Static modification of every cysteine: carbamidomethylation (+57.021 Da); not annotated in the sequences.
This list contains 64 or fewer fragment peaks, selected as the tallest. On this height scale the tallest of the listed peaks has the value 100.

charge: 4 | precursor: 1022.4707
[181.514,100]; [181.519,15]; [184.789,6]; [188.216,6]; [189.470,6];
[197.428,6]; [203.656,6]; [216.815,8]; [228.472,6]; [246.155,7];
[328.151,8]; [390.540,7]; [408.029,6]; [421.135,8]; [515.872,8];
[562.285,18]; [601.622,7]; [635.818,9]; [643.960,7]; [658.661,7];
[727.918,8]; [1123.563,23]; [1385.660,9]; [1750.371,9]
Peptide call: SLGQNPTEAELQDM(+15.99)ISEVDADGNGTIDFPEFLM(+15.99)LMAR
How sure: weak, 40%
Other possibilities: SLGQNPTEAELQDM(+15.99)ISEVDADGNGTIDFPEFLMLM(+15.99)AR [very weak, 20%]; another sequence or form [weak, 40%]
Ions assigned (best match): 246.155 (y2), 328.151 (int(PTE)), 562.285 (y9(2+)), 635.818 (y10(2+)), 1123.563 (y9), 1385.660 (y11)

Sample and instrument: The biological source of the sample is Chlamydomonas reinhardtii. Conditions of this sample: strain: CC-4422 (dhc1b-3, mt+); genotype: dhc1b-3 temperature-sensitive dynein-2 heavy chain mutant; material: cilia; treatment: 34 °C for 10 hours, in situ DSSO cross-linking; medium: Tris-acetate-phosphate (TAP); extract: DSSO cross-linked peptides, size exclusion chromatography fraction; fraction: SEC B2. enzyme=trypsin. The mass spectrometer was Orbitrap Eclipse.